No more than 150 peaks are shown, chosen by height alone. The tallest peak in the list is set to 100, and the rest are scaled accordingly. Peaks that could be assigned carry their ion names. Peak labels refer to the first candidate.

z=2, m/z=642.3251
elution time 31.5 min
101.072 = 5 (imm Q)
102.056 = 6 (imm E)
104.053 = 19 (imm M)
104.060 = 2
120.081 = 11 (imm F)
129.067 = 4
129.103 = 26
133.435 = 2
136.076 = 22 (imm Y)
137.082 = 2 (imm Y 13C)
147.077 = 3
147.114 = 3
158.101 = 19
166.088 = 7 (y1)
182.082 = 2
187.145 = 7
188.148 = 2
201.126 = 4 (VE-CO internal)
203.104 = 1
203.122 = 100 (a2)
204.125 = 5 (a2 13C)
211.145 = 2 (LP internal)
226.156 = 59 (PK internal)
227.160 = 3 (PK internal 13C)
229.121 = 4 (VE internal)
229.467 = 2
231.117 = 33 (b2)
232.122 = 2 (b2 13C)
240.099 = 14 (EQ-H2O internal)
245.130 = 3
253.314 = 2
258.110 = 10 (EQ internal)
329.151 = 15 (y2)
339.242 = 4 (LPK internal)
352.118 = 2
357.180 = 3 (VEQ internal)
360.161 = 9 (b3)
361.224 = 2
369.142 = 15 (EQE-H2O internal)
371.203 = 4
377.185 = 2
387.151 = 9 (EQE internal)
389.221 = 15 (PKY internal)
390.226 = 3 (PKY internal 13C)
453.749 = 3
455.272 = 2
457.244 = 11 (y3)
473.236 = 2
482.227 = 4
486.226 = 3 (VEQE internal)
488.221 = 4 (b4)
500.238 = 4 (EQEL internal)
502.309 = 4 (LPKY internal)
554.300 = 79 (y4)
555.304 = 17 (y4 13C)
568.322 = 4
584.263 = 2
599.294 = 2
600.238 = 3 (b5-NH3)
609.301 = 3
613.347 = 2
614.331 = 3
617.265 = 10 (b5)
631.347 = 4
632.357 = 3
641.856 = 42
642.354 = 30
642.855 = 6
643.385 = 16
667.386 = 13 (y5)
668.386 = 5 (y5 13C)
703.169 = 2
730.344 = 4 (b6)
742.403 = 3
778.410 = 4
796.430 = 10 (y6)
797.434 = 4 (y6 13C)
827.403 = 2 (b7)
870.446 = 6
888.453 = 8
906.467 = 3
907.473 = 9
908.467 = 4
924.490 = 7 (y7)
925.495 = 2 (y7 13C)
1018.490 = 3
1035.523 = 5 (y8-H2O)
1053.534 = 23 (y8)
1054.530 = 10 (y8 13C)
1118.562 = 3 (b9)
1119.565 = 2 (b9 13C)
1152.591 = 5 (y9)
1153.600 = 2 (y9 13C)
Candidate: MVEQELPKYF
P(correct): 0.99
Mods: none
Chemical formula: C60H90N12O17S
Calculated mass: 1282.6268 Da
Precursor mass error: +6.9 ppm
Intensity explained: 70%
Cleavages seen: 9 of 9
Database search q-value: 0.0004
Peptide ends: one end was not made by the enzyme
Residues whose order the peaks leave open: none

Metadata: The material is from Desulfofundulus sp. TPOSR. Conditions of this sample: strain: TPOSR (DSM 110707); genome: GCF_011393055.1; material: cells; treatment: methanol (20 mM) as electron donor; time: mid-exponential phase. Digestion was done with trypsin. Acquired on Orbitrap Exploris 480 with HCD.